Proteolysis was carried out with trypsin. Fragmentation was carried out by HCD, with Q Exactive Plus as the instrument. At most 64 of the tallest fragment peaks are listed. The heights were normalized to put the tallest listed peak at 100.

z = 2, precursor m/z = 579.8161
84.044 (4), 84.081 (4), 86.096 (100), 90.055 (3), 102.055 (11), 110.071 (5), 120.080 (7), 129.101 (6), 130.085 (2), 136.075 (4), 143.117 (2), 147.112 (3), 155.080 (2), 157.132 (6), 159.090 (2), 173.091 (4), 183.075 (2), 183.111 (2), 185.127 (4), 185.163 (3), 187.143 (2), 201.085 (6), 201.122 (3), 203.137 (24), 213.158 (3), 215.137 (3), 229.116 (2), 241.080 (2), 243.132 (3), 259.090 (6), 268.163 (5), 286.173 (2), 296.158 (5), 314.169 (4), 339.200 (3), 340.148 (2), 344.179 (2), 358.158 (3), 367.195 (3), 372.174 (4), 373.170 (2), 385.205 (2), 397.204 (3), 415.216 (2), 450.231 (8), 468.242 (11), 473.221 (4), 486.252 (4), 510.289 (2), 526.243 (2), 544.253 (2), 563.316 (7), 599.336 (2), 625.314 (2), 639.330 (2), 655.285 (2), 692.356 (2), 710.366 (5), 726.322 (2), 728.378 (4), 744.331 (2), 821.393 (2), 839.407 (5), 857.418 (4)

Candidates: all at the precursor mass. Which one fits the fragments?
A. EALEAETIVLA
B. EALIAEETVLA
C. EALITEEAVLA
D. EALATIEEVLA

Final answer: D, EALATIEEVLA.

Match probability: 99%
Identified fragments: 84.044 (immonium E-H2O); 86.096 (immonium L/I); 90.055 (y1); 102.055 (a1); 173.091 (a2); 183.075 (b2-H2O); 185.127 (y2-H2O); 185.163 (int VL-CO); 187.143 (int TI-CO); 201.085 (b2); 201.122 (int EV-CO); 203.137 (y2); 213.158 (int VL); 215.137 (int TI); 229.116 (int EV); 241.080 (int EE-H2O); 243.132 (int IE); 259.090 (int EE); 286.173 (a3); 296.158 (b3-H2O); 314.169 (b3); 340.148 (int EEV-H2O); 344.179 (int TIE); 358.158 (int EEV); 367.195 (b4-H2O); 372.174 (int IEE); 385.205 (b4); 415.216 (int ATIE); 468.242 (b5-H2O); 473.221 (int TIEE); 486.252 (b5); 599.336 (b6); 710.366 (b7-H2O); 728.378 (b7); 839.407 (b8-H2O); 857.418 (b8)